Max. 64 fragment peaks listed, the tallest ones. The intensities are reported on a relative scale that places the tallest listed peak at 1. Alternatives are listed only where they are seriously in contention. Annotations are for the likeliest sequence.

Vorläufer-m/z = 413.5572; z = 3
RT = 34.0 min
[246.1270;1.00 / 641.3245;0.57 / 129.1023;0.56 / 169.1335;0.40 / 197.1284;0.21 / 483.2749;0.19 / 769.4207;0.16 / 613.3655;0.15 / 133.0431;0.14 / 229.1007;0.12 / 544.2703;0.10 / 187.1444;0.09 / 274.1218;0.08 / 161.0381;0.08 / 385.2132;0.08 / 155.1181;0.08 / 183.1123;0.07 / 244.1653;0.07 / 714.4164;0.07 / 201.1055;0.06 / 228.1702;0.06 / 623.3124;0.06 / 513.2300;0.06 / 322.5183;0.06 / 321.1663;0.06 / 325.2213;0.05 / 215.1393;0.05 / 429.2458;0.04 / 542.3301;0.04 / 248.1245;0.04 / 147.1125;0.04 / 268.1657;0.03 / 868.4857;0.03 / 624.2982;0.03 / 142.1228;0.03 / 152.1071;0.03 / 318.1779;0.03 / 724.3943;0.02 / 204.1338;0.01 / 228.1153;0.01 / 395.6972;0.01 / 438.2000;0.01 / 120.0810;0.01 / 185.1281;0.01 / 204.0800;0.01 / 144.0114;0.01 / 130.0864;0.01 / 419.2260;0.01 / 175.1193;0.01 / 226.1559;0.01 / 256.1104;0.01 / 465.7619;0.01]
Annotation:
129.1023 → y1-H2O
130.0864 → y1-NH3
133.0431 → a1
147.1125 → y1
169.1335 → int(PV-CO)
197.1284 → int(PV)
204.1338 → y2
226.1559 → int(KP)
228.1702 → int(VK)
246.1270 → a2
256.1104 → b2-H2O
274.1218 → b2
318.1779 → y3
321.1663 → y6²⁺
322.5183 → y9³⁺
325.2213 → int(PVK)
385.2132 → y7²⁺
438.2000 → int(PPEN)
483.2749 → y9²⁺
544.2703 → y5
623.3124 → y6-H2O
624.2982 → y6-NH3
641.3245 → y6
769.4207 → y7
868.4857 → y8
Likeliest peptide: C[Carbamidomethyl]LPVKPPENGK 99%
Modifications: carbamidomethylation on C1; Explained intensity: 76%; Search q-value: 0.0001

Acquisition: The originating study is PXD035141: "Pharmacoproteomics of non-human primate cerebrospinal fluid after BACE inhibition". Sample from Macaca mulatta. Recorded for this sample: material: cerebrospinal fluid. Cleavage enzyme: trypsin. Measured on Q Exactive (HCD).